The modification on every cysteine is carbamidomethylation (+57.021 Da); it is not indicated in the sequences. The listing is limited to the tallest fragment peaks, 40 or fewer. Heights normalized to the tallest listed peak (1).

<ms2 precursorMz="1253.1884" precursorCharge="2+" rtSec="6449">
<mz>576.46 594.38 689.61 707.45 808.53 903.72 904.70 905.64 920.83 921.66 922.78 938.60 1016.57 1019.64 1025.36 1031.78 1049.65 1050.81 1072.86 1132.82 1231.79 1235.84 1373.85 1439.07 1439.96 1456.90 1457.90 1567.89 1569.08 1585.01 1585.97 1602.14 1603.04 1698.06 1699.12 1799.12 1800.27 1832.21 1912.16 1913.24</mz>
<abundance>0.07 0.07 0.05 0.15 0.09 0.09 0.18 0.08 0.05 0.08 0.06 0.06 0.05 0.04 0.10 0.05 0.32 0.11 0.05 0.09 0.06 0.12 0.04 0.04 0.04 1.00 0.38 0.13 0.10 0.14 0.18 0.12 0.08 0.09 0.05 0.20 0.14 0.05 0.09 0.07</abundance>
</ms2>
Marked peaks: b5-H2O at 576.46 | b5 at 594.38 | b6-H2O at 689.61 | b6 at 707.45 | b7 at 808.53 | b8-H2O at 903.72 | y8 at 904.70 | y8 13C at 905.64 | b8 at 921.66 | y9 at 1019.64 | y18++ at 1025.36 | b9-H2O at 1031.78 | b9 at 1049.65 | b9 13C at 1050.81 | y19-H2O++ at 1072.86 | y10 at 1132.82 | y11 at 1231.79 | b12 at 1373.85 | y13-NH3 at 1439.96 | y13 at 1456.90 | y13 13C at 1457.90 | y14-NH3 at 1567.89 | y14-NH3 13C at 1569.08 | y14 or b14-NH3 at 1585.01 | b14 at 1602.14 | b14 13C at 1603.04 | y15 at 1698.06 | y15 13C at 1699.12 | y16 at 1799.12 | y16 13C at 1800.27 | y17 at 1912.16 | y17 13C at 1913.24
Match: TIELHITLQPQVLDTQGQTLTR
ID confidence: probable
Calculated monoisotopic mass: 2504.3599 Da
Precursor mass error: +1.0 ppm
Backbone bonds with an ion: 10 of 21
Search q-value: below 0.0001
Precursor neutral mass: 2504.362 Da
Residues whose order the peaks leave open: T1-L4, P10-Q11, T15-R22

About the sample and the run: Origin (species): Staphylococcus aureus subsp. aureus str. Newman. The protease here was trypsin. Which fragmentation method? CID. MS2 resolution: low (0.5 m/z tolerance).